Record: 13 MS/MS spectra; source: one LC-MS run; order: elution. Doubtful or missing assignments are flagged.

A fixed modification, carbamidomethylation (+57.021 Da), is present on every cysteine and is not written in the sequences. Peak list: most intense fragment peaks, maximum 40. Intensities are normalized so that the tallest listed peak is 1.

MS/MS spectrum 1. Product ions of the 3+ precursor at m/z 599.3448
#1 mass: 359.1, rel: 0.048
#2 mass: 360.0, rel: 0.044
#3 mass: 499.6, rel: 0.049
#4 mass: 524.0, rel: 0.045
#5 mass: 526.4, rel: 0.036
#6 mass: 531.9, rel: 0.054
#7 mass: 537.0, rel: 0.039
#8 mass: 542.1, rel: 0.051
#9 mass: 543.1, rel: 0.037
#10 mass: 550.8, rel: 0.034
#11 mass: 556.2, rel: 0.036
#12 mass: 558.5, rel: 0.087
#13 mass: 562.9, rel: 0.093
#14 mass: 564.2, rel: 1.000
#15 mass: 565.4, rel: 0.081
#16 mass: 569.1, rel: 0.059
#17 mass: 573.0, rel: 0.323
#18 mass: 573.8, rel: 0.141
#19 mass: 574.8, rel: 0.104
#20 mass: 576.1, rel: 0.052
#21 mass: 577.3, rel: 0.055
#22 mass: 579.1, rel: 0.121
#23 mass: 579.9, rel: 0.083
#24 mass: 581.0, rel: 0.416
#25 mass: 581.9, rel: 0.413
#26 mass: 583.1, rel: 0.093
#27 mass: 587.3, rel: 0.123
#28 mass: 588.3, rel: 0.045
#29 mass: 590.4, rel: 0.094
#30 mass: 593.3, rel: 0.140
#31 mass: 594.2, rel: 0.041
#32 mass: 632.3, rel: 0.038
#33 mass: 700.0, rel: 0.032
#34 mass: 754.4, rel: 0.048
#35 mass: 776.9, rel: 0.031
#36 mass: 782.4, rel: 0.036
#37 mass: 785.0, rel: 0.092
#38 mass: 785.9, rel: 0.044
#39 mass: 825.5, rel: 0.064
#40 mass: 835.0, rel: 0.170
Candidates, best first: {"KVIQYLAHVASSHKSK": "90%"}
Mods: none; Theoretical neutral mass: 1795.0105 Da; Share of listed intensity explained: 7%; Bond coverage: 3 of 15; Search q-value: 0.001
Ions assigned: 526.4 y10²⁺; 593.3 precursor-H2O³⁺; 632.3 b5; 785.0 y14²⁺

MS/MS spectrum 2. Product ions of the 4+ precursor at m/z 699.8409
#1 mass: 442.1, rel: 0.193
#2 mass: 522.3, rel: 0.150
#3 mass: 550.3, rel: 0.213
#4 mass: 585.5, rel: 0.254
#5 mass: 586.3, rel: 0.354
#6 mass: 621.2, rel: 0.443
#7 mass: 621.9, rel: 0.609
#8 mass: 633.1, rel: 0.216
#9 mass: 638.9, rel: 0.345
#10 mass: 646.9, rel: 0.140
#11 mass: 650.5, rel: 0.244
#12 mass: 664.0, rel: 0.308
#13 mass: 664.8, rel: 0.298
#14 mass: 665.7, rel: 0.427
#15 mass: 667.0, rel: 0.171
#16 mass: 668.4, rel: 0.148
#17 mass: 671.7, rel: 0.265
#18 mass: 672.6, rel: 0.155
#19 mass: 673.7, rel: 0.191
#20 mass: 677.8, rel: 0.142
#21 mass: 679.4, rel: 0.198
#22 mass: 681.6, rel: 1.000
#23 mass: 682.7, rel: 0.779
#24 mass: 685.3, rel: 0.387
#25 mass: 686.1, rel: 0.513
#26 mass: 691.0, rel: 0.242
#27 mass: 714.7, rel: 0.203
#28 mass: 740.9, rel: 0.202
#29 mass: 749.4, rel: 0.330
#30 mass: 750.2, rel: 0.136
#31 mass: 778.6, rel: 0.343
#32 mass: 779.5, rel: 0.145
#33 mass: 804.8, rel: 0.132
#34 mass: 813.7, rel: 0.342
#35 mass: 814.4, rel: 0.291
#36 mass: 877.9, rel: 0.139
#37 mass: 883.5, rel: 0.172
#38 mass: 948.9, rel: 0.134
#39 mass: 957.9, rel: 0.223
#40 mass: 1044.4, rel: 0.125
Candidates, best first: {"ALRDQAEVCQQQQAAPVDEAGREAR": "90%"}
Mods: only the fixed ones; Theoretical neutral mass: 2795.3369 Da; Share of listed intensity explained: 31%; Bond coverage: 7 of 24; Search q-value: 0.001
Ions assigned: 522.3 b9²⁺; 550.3 y10²⁺; 621.2 y12²⁺; 638.9 y17³⁺; 650.5 b11²⁺; 685.3 y13²⁺; 714.7 b12²⁺ or y19³⁺; 749.4 y14²⁺; 778.6 b13²⁺; 813.7 y15²⁺; 877.9 y16²⁺; 883.5 b8; 957.9 y17²⁺

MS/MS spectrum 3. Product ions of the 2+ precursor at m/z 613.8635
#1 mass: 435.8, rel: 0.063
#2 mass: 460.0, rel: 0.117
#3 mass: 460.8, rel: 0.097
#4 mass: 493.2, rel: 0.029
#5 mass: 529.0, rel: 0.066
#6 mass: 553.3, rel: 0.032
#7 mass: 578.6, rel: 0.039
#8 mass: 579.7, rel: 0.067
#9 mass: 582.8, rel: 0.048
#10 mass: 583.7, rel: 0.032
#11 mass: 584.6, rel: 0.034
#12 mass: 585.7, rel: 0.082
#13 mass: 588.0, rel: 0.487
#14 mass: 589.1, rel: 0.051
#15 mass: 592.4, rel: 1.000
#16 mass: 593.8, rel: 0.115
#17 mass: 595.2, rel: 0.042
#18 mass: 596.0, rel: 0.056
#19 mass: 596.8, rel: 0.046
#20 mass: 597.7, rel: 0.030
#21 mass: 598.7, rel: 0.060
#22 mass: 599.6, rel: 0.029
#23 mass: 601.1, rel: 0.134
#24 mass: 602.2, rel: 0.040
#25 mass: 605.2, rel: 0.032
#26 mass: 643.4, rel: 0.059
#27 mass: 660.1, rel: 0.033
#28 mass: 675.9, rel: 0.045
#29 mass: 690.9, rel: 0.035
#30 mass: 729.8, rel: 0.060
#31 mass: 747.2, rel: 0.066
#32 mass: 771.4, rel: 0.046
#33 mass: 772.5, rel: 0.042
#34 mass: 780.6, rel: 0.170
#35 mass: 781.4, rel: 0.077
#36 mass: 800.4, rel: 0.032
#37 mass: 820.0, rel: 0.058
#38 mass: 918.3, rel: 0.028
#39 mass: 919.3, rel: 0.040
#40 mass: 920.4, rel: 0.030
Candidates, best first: {"GLADVQNLLRK": "90%"}
Mods: none; Theoretical neutral mass: 1225.7143 Da; Share of listed intensity explained: 5%; Bond coverage: 3 of 10; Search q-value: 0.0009
Ions assigned: 585.7 y10²⁺; 643.4 y5; 771.4 y6

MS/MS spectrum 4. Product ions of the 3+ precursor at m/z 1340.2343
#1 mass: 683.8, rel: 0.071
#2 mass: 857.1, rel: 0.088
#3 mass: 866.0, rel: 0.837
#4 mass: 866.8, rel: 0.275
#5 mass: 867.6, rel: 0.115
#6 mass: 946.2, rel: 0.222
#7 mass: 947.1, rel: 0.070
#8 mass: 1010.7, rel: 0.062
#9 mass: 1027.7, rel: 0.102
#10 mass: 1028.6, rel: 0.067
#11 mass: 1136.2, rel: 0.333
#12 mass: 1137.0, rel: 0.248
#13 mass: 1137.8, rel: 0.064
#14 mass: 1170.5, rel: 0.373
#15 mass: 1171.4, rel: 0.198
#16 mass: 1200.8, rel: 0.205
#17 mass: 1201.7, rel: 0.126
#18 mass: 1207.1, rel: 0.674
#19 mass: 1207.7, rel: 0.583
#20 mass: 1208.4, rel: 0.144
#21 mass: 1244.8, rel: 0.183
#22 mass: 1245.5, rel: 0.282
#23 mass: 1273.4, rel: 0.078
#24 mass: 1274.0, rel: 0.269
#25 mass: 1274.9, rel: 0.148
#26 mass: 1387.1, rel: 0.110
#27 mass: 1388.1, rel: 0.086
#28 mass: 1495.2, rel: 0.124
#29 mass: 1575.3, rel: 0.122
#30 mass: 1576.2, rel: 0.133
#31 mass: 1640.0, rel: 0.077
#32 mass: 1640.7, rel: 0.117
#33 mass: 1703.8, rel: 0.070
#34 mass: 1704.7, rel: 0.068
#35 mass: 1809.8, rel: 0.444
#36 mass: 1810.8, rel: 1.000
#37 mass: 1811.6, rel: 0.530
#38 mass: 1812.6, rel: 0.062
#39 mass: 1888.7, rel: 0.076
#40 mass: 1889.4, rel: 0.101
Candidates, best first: {"SLSLPDEECSEVCLEGCYCPPGLYQDERGDCVPK": "90%"}
Mods: only the fixed ones; Theoretical neutral mass: 4017.6835 Da; Share of listed intensity explained: 34%; Bond coverage: 10 of 33; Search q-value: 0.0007
Ions assigned: 683.8 y11²⁺; 866.0 y15²⁺; 946.2 y16²⁺; 1027.7 y17²⁺; 1200.8 y20²⁺; 1207.1 y30³⁺; 1244.8 y31³⁺; 1387.1 y23²⁺; 1703.8 y28²⁺; 1809.8 y30²⁺; 1888.7 b32²⁺

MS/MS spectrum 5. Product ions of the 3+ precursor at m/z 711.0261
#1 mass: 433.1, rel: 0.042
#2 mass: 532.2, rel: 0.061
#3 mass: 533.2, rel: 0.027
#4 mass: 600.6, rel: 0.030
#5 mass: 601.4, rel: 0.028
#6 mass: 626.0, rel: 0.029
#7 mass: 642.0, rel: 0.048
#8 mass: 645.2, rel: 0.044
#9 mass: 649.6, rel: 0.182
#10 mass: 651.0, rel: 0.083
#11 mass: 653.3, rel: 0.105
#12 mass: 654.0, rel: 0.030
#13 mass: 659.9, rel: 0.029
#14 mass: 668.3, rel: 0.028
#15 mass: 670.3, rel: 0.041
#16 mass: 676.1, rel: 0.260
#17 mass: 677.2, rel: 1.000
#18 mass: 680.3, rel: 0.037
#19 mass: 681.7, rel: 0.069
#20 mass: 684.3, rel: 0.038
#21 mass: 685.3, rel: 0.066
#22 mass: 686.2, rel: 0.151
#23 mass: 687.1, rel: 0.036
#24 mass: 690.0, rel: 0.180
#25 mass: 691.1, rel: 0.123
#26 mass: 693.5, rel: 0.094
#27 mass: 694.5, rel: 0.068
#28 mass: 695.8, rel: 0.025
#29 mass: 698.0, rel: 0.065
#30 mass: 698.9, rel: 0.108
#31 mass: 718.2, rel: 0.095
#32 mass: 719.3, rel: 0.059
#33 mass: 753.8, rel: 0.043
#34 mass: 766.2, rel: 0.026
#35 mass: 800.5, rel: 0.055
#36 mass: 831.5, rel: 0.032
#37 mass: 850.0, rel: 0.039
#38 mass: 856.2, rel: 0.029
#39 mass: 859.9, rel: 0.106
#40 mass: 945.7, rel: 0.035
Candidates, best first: {"LQISRDLEDETLWVEER": "90%"}
Mods: none; Theoretical neutral mass: 2130.0593 Da; Share of listed intensity explained: 15%; Bond coverage: 5 of 16; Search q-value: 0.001
Ions assigned: 433.1 y3; 532.2 y4; 533.2 y4 iso1; 651.0 b11²⁺; 653.3 y10²⁺; 718.2 y5; 800.5 b13²⁺; 831.5 y6; 850.0 b14²⁺

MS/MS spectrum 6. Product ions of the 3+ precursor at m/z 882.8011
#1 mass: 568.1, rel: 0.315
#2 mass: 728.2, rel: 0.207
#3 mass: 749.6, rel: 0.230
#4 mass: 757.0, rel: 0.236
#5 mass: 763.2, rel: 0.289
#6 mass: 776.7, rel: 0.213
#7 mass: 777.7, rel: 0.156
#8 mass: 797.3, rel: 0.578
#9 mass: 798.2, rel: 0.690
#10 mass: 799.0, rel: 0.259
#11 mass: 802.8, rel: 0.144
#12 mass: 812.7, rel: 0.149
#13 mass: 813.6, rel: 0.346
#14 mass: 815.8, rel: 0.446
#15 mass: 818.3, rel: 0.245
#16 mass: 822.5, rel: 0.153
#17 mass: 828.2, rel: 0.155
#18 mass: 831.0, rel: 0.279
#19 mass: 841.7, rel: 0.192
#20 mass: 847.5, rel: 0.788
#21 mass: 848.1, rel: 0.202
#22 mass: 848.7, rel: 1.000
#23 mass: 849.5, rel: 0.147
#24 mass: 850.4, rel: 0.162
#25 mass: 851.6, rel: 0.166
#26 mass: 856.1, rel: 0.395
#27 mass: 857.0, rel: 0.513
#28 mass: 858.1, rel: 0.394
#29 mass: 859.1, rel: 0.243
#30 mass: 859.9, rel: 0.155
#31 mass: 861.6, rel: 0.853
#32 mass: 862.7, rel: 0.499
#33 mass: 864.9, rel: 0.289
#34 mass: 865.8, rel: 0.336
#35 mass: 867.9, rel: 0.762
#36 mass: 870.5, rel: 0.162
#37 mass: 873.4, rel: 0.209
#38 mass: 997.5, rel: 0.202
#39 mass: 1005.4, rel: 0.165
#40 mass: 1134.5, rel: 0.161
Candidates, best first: {"RLEGELVAHEPAVQNVLDTAESLR": "60%"}
Ions assigned: 568.1 b10²⁺; 797.3 b7; 822.5 b15²⁺; 831.0 y23³⁺; 850.4 b8-H2O; 1005.4 b9; 1134.5 b10

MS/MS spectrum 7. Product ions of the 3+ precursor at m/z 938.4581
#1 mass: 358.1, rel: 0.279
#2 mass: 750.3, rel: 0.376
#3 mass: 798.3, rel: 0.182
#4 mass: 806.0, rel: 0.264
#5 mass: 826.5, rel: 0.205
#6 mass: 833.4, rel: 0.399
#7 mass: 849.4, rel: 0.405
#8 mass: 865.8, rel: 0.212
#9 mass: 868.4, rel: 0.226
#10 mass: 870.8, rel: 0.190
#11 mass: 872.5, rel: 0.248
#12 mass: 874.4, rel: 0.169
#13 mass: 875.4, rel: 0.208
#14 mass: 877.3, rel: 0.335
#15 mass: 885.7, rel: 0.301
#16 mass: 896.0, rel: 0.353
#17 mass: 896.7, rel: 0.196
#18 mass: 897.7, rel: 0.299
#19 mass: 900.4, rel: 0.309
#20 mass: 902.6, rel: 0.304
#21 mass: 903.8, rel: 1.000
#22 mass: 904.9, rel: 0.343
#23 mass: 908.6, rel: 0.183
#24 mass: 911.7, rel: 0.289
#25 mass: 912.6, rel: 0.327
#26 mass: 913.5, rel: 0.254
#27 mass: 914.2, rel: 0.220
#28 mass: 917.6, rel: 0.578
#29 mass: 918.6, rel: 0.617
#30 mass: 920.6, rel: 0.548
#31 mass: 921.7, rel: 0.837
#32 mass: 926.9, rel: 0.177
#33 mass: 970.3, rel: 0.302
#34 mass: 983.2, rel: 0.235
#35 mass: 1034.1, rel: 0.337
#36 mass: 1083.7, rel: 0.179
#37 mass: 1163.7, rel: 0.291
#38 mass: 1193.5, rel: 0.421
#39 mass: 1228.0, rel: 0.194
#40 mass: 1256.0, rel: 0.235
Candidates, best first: {"DSIISEINRLQQEATEHVTESEER": "90%"}
Mods: none; Theoretical neutral mass: 2812.3475 Da; Share of listed intensity explained: 20%; Bond coverage: 7 of 23; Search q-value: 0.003
Ions assigned: 750.3 y6; 833.4 y21³⁺; 849.4 y7; 872.5 b8; 900.4 y23³⁺; 983.2 b17²⁺; 1193.5 y20²⁺; 1256.0 b22²⁺

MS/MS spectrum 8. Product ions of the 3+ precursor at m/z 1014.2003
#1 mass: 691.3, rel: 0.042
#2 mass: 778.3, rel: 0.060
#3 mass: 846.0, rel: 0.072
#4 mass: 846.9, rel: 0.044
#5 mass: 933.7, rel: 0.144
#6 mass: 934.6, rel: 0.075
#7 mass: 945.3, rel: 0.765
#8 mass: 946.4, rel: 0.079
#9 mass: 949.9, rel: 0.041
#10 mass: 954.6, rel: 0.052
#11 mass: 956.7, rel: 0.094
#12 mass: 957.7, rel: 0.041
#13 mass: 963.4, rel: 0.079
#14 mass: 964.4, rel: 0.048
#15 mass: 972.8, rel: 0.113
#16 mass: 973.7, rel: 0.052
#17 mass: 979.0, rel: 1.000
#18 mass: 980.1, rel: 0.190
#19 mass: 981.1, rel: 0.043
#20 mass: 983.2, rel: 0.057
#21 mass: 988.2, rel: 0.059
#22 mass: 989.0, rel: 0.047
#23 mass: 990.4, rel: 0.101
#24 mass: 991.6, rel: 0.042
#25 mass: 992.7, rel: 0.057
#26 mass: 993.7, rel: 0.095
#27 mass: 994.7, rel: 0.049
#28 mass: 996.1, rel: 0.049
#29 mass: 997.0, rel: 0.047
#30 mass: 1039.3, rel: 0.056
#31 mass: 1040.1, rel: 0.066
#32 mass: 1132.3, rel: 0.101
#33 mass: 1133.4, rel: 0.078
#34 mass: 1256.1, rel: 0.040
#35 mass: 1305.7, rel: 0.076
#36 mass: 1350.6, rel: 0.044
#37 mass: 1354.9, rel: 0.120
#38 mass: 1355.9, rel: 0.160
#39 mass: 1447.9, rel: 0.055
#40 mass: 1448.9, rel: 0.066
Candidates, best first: {"AVKEGELQLDPAVPELFAAVNASCVVWK": "90%"}
Mods: only the fixed ones; Theoretical neutral mass: 3039.5739 Da; Share of listed intensity explained: 31%; Bond coverage: 6 of 27; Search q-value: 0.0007
Ions assigned: 691.3 y5; 778.3 y6; 945.3 b18-H2O²⁺ or y8-H2O; 954.6 b18²⁺; 963.4 y8; 964.4 y8 iso1; 990.4 b19²⁺ or y27³⁺; 1132.3 b22²⁺; 1350.6 b13; 1354.9 b26²⁺

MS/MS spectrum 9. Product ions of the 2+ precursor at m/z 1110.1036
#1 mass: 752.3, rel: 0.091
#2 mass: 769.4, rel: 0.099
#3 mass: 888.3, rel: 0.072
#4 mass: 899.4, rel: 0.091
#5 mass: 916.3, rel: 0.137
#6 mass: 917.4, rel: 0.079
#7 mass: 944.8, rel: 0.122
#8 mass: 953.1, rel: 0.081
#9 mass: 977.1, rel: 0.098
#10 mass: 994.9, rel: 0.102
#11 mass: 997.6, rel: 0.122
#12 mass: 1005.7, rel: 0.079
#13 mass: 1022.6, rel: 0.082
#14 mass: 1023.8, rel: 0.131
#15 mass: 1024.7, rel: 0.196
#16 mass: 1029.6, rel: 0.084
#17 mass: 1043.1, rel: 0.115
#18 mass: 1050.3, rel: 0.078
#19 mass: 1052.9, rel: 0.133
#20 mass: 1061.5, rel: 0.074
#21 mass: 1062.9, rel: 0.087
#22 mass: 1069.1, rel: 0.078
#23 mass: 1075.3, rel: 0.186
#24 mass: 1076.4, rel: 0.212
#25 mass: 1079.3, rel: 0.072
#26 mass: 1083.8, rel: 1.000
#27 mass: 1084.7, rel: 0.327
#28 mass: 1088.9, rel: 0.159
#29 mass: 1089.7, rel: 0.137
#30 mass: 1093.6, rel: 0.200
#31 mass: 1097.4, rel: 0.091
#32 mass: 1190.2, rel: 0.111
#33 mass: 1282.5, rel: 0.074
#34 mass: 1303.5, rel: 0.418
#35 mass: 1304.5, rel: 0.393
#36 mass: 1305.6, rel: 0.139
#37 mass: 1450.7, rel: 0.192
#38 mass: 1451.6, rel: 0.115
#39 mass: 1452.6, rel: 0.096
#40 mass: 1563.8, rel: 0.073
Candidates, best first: {"SLLEVNLFPQETLFLQAKE": "60%"}
Ions assigned: 752.3 b7-NH3; 769.4 b7; 888.3 a8; 899.4 b8-NH3; 916.3 b8; 917.4 b8 iso1; 1061.5 y9-NH3; 1303.5 y11; 1304.5 y11 iso1; 1450.7 y12; 1451.6 y12 iso1; 1563.8 y13

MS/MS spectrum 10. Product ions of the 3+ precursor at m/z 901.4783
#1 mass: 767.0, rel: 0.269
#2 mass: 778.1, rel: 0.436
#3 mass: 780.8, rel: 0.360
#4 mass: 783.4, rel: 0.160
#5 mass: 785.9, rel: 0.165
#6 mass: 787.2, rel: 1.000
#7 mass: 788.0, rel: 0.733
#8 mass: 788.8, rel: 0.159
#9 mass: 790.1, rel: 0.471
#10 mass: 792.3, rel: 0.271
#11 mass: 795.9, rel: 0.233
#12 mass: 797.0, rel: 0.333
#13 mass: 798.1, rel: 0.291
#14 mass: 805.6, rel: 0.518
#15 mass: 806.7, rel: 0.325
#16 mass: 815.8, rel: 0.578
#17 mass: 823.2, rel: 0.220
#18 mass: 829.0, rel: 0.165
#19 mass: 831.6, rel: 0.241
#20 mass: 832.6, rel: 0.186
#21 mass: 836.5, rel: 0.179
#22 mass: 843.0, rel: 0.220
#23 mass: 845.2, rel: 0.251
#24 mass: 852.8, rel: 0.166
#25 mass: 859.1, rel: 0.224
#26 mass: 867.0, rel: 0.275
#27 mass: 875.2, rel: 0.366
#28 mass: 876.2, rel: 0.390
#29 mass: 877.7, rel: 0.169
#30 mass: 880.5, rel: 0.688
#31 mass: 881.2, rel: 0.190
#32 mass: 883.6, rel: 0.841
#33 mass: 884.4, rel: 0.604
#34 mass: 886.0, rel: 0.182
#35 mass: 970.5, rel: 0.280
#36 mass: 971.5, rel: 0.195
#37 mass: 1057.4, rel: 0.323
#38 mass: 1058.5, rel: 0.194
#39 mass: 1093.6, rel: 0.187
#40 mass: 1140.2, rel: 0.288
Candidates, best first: {"IVEHTGELTLPNLDLSPYQLFFR": "60%"}
Ions assigned: 767.0 b14²⁺; 805.6 y13²⁺; 867.0 b16²⁺; 970.5 y7; 971.5 y7 iso1; 1057.4 y8; 1058.5 y8 iso1; 1093.6 b10

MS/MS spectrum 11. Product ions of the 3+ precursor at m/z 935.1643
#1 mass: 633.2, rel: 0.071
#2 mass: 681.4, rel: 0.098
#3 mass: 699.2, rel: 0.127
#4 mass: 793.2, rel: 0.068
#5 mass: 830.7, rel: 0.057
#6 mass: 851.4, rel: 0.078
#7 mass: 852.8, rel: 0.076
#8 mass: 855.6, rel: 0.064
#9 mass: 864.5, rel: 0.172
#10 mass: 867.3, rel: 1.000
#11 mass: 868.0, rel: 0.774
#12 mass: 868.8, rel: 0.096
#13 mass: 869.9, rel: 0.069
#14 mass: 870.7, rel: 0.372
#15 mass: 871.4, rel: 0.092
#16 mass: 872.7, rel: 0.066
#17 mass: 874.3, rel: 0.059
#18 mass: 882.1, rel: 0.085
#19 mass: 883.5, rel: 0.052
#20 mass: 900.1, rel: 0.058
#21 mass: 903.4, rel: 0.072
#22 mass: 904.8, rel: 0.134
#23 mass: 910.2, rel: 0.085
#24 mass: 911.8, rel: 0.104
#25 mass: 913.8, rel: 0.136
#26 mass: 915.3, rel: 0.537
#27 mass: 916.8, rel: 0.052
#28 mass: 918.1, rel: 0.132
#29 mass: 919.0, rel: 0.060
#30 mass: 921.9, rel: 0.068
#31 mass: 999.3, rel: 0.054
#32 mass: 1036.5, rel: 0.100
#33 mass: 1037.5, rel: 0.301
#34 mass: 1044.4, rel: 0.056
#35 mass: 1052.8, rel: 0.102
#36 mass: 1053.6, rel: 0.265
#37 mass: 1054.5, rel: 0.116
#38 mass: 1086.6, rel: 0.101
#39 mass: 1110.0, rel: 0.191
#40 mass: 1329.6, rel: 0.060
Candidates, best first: {"GASLSGLLPAQTSLEYALLDAVTQQEK": "60%"}
Ions assigned: 633.2 y5; 699.2 b8; 867.3 b10; 904.8 y16²⁺; 918.1 y8; 919.0 y8 iso1; 1036.5 b21²⁺; 1052.8 y19²⁺; 1110.0 y20²⁺

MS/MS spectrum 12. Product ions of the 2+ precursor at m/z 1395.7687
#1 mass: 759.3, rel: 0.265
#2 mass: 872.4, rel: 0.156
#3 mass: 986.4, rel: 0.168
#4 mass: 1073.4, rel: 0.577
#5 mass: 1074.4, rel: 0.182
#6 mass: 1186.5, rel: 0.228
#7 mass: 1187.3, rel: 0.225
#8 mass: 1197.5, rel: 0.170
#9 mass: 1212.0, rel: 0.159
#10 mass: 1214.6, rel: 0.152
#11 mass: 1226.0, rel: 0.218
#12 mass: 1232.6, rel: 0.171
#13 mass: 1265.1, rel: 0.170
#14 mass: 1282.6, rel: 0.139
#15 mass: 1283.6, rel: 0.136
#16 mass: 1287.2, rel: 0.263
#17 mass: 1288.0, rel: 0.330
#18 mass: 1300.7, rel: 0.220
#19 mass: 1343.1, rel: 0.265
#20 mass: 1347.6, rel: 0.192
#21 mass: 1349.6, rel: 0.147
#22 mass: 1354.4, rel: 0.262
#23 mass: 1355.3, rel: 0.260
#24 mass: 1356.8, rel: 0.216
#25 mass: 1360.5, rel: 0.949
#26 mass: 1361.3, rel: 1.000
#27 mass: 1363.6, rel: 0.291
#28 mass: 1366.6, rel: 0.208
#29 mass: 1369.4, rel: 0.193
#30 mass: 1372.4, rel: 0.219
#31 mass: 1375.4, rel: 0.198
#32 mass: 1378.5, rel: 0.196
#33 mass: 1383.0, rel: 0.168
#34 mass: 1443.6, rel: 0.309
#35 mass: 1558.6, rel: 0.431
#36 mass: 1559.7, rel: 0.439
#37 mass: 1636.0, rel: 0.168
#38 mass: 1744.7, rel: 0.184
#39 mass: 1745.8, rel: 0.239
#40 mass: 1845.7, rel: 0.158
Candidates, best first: {"LLLYSNQLTSVDSGLLSNLGALTELR": "90%"}
Mods: none; Theoretical neutral mass: 2789.5175 Da; Share of listed intensity explained: 42%; Bond coverage: 11 of 25; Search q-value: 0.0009
Ions assigned: 759.3 y7; 872.4 y8; 986.4 y9; 1073.4 y10; 1074.4 y10 iso1; 1186.5 y11; 1214.6 b11-H2O; 1226.0 y23²⁺; 1232.6 b11; 1282.6 y12-NH3 or y24²⁺; 1347.6 b12; 1356.8 y13; 1443.6 y14; 1558.6 y15; 1559.7 y15 iso1; 1744.7 y17; 1745.8 y17 iso1; 1845.7 y18

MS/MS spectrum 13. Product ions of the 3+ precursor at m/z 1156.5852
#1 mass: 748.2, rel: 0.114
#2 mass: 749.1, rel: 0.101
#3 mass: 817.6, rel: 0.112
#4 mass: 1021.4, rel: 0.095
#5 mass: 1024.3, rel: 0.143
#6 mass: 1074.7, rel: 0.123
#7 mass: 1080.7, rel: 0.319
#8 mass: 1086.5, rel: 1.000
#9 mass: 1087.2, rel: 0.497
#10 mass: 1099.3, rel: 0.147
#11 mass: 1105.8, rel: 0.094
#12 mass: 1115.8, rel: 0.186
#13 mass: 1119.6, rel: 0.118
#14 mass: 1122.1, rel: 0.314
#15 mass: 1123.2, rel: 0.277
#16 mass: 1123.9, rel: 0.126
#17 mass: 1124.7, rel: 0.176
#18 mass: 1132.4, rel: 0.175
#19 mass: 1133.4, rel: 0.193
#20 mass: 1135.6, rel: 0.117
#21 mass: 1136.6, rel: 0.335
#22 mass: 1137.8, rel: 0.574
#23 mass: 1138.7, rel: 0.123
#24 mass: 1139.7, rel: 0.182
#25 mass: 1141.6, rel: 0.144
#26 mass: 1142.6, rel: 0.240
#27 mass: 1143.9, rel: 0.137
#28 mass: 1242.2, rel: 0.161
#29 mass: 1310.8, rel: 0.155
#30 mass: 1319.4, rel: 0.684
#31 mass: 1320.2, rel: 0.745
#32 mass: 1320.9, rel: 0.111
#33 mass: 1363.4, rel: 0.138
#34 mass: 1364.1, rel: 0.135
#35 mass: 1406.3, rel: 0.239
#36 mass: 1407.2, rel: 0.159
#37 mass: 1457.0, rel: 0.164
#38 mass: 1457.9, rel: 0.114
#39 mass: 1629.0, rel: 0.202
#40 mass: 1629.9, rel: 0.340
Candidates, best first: {"PNPSCTSSPGPLPEEIRNLLADVETFVADTLK": "90%"}
Mods: only the fixed ones; Theoretical neutral mass: 3466.7290 Da; Share of listed intensity explained: 31%; Bond coverage: 6 of 31; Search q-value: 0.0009
Ions assigned: 1024.3 y18²⁺ or b19²⁺; 1080.7 b20²⁺; 1086.5 y30³⁺; 1242.2 y22²⁺; 1319.4 y24²⁺; 1406.3 y26²⁺; 1457.0 y27²⁺; 1629.0 y30²⁺

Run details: Enzyme: trypsin. Fragmentation mode: CID. MS2 resolution: low (0.5 m/z tolerance).